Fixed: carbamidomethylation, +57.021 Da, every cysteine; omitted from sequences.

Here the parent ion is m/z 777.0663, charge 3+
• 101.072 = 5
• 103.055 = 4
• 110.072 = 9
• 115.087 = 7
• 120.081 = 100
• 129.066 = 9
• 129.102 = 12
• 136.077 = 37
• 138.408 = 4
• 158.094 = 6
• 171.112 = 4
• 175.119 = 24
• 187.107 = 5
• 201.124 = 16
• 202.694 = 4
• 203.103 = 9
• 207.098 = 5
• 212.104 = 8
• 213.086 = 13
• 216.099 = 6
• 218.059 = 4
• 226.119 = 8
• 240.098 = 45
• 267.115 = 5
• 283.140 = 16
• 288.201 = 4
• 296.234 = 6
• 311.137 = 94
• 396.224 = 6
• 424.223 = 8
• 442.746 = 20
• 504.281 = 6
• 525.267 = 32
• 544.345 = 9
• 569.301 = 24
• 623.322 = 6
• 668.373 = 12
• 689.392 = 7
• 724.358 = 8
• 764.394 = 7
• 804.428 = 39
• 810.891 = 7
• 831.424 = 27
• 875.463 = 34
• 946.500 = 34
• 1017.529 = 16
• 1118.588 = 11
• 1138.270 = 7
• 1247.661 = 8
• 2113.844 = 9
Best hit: (-17.03)-QQALTQAASVTETASTVEEIIR (confidence 90%)
Error: -1.6 ppm; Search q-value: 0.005; From protein: Methyl-accepting chemotaxis protein (TPE_1408, S5ZZV9); Residues: 403-424; Precursor neutral mass: 2328.177 Da
Interpreted peaks:
m/z 101.072: imm Q
m/z 158.094: y1-NH3
m/z 175.119: y1
m/z 212.104: a2
m/z 240.098: b2
m/z 283.140: a3
m/z 288.201: y2
m/z 311.137: b3
m/z 396.224: a4
m/z 424.223: b4
m/z 525.267: b5
m/z 724.358: b7
m/z 1118.588: y10
m/z 1247.661: y11

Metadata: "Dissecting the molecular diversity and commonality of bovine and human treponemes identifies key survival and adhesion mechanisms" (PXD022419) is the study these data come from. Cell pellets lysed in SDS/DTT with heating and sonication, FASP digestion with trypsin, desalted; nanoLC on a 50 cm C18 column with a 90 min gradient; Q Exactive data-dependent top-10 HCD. Experimental condition: material: cell pellet. Proteolytic enzyme: trypsin. MS/MS acquired on Q Exactive.